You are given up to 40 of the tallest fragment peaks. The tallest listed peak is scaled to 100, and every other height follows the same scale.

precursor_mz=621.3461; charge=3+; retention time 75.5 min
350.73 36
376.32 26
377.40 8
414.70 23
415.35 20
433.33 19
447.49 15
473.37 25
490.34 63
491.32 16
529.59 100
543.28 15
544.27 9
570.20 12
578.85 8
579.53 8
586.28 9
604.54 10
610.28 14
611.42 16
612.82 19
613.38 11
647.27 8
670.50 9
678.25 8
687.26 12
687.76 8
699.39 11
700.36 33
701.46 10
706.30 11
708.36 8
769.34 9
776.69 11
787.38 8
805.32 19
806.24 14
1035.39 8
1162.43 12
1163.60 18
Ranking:
#1 STGPYSLVTQQPLGGK[+229.1629] | 0.90
Formula: C80[13C]4H137N20[15N]O26
Matched intensity: 59%
Bonds covered: 7 of 15
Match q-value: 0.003
Protein match: DNA-directed RNA polymerase subunit beta (rpoB, B1X3N0)
Annotated peaks: y5(2+) (350.73) | y1 (376.32) | y1 13C (377.40) | y6(2+) (414.70) | y2 (433.33) | y3 (490.34) | y3 13C (491.32) | y8(2+) (529.59) | y9(2+) (578.85) | y4-17 (586.28) | b13(2+) (687.26) | y5 (700.36) | y5 13C (701.46) | b7 (706.30) | b8-18 (787.38) | b8 (805.32) | b11 (1162.43)

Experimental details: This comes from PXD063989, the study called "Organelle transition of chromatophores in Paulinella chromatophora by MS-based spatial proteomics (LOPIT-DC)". Organism of origin: Paulinella chromatophora. Recorded for this sample: material: cells; channels: 10 differential centrifugation fractions plus whole cell lysate. Protease: trypsin. Instrument and fragmentation method: Orbitrap Fusion Lumos, CID. Fragments were measured at unit resolution, so match them within 0.5 m/z.